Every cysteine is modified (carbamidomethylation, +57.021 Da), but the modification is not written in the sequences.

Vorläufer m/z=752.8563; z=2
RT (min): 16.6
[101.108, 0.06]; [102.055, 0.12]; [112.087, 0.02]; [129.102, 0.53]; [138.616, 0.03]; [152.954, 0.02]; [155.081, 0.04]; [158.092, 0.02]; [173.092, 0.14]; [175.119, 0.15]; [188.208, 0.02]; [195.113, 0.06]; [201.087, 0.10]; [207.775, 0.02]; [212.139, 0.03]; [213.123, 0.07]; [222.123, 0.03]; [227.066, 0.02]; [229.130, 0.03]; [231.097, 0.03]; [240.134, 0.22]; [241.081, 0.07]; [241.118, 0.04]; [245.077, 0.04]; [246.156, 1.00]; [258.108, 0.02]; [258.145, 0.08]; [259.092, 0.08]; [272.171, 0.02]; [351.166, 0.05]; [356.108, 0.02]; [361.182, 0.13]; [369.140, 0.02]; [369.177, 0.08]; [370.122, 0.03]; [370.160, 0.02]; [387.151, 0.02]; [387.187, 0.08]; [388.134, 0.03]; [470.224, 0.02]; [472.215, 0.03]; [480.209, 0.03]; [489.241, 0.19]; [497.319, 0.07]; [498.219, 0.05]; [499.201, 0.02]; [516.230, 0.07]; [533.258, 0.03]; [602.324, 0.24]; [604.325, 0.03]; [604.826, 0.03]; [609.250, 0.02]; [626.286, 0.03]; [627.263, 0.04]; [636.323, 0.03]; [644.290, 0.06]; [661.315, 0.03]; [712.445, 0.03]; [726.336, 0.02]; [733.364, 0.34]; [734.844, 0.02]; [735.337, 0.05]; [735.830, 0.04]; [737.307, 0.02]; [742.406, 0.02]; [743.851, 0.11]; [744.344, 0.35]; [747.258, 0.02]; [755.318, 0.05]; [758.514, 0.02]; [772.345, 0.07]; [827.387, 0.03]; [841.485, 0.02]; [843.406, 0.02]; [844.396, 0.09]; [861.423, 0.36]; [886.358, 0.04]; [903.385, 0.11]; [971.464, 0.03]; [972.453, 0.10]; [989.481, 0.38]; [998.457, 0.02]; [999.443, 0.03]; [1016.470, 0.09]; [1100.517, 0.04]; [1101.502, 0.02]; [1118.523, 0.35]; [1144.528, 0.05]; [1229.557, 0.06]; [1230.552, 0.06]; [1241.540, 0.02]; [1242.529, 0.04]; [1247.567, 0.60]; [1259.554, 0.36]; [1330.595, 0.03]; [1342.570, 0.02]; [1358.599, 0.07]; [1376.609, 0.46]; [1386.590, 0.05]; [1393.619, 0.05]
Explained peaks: 175.119 y1 | 246.156 y2 | 361.182 y3 | 489.241 y4 | 602.324 y5 | 733.364 y6 | 861.423 y7 | 989.481 y8 | 1118.523 y9 | 1247.567 y10 | 1376.609 y11 | 258.145 b2 | 387.187 b3 | 516.230 b4 | 644.290 b5 | 772.345 b6 | 903.385 b7 | 1016.470 b8 | 1144.528 b9 | 1259.554 b10 | 1330.595 b11 | 158.092 y1-NH3 | 229.130 y2-NH3 | 472.215 y4-NH3 | 843.406 y7-H2O | 844.396 y7-NH3 | 971.464 y8-H2O | 972.453 y8-NH3 | 1100.517 y9-H2O | 1101.502 y9-NH3 | 1229.557 y10-H2O | 1358.599 y11-H2O | 240.134 b2-H2O | 241.118 b2-NH3 | 369.177 b3-H2O | 370.160 b3-NH3 | 498.219 b4-H2O | 499.201 b4-NH3 | 627.263 b5-NH3 | 755.318 b6-NH3 | 886.358 b7-NH3 | 998.457 b8-H2O | 999.443 b8-NH3 | 1241.540 b10-H2O | 1242.529 b10-NH3 | 101.108 a1 | 743.851 precursor-H2O^2+ | 744.344 precursor-NH3^2+ | 231.097 int EE-CO | 241.081 int EE-H2O | 258.108 int EQ | 259.092 int EE | 369.140 int EEQ-H2O | 370.122 int EEE-H2O | 387.151 int EEQ | 388.134 int EEE | 102.055 imm E | 112.087 imm R-NH3 | 1230.552 y10-H2O isotope
Likeliest peptide: KEEEQQMLQDAR - confident, 99%
Mods: none
Formula: C60H101N19O24S
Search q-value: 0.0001
Protein match: Protein phosphatase 1 regulatory subunit 12B (PPP1R12B, O60237)
Residues: 189-200

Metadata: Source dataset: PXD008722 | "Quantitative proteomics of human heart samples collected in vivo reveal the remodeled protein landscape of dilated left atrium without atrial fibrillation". The sample is from Homo sapiens. Experimental condition: material: right atrium biopsy; clinical group: mitral valve regurgitation; fraction: 5. The proteins underwent trypsin digestion. Precursors were fragmented using HCD; instrument: Q Exactive.